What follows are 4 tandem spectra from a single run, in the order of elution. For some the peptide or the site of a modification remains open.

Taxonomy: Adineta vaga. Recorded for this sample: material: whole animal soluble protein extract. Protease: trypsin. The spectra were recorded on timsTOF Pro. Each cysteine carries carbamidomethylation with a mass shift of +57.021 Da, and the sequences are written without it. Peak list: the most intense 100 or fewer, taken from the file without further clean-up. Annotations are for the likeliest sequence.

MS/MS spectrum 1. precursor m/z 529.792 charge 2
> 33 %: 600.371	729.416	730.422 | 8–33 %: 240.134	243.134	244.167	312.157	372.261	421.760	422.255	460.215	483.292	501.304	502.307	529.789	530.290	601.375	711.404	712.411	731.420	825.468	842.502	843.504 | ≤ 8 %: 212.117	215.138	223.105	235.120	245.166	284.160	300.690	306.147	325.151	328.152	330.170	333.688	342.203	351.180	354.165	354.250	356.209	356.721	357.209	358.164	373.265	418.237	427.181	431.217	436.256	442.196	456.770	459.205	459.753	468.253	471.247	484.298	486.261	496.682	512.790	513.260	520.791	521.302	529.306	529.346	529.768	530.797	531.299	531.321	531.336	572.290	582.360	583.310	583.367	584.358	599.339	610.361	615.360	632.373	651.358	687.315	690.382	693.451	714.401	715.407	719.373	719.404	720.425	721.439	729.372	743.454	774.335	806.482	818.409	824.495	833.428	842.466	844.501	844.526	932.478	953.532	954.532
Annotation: -
Call: unassigned
Neutral mass: 1057.569 Da

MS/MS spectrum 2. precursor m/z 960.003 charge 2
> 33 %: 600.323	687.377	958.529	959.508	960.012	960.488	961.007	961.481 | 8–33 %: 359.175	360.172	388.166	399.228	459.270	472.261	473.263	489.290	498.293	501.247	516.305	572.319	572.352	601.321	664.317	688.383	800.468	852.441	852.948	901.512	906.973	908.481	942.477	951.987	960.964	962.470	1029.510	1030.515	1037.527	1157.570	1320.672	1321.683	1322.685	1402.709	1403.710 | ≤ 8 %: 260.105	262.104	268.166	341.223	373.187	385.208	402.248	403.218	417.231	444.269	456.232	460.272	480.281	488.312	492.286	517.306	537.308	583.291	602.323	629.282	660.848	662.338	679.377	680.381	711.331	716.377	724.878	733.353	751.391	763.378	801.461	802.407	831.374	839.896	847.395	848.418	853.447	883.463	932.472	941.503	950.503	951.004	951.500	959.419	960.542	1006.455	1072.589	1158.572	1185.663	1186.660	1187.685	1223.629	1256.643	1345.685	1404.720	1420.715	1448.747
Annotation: y(3) +NIR at 402.248 | y(4) +G at 459.270 | y(5) +I at 572.352 | y(6) +D at 687.377 | y(7) +I at 800.468 | y(8) +T at 901.512 | y(11) +NIG at 1185.663 | y(12) +C at 1345.685 | y(13) +G at 1402.709 | y(14)^2+ +V at 751.391 | y(16)^2+ +TT at 852.441 | b(4) at 417.231 | b(5) +V at 516.305 | b(7) +GC at 733.353 | b(8) +N at 847.395 | y(9)-NH3 at 941.503 | b(4)-H2O at 399.228 | b(5)-H2O at 498.293 | b(9)-H2O at 942.477 | precursor-H2O^2+ at 950.503 | precursor^2+ at 959.508 | internal-CNI at 388.166 | internal-TTTV at 403.218 | y(4) M+1 at 460.272 | b(5) M+1 at 517.306 | y(6) M+1 at 688.383 | y(16)^2+ M+1 at 852.948 | y(16)^2+ M+2 at 853.447 | precursor-H2O^2+ M+1 at 951.004 | precursor-H2O^2+ M+2 at 951.500 | precursor^2+ M+1 at 960.012 | y(11) M+1 at 1186.660 | y(13) M+1 at 1403.710 | y(13) M+2 at 1404.720
Call: ITTTVGCNIGTIDIGNIR picked at isotope +1 (prob. 99%)
Molecular formula: C80H140N24O28S
Cleavages seen: 12 of 17
Neutral mass: 1917.991 Da (M+1 peak)

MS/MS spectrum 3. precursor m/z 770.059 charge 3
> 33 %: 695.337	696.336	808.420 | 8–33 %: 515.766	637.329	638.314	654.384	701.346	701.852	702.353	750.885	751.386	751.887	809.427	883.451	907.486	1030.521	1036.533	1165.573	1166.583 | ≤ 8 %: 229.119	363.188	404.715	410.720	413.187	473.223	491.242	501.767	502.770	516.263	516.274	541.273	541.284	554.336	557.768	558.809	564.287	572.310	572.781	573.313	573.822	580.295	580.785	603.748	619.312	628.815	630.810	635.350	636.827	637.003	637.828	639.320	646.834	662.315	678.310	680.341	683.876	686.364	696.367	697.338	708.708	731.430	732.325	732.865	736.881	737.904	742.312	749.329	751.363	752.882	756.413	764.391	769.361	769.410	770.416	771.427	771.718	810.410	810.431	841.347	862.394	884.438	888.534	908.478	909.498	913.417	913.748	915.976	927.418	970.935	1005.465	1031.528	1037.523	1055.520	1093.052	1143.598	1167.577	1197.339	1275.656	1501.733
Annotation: -
Call: no confident match
Neutral mass: 2307.155 Da

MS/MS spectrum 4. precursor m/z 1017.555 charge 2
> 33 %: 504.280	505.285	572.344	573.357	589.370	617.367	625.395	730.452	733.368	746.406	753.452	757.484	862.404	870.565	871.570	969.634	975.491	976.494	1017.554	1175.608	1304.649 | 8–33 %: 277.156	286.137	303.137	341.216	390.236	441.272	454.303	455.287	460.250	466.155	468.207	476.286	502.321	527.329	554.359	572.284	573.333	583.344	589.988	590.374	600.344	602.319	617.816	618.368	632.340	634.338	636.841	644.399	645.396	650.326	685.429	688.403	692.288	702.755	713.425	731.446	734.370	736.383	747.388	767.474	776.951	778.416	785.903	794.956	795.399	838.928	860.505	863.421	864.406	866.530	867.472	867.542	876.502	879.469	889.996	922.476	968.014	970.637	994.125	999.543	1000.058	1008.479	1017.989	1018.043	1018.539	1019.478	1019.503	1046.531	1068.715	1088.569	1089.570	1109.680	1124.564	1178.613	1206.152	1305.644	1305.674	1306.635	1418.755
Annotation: -
Call: no reliable match
Neutral mass: 2033.095 Da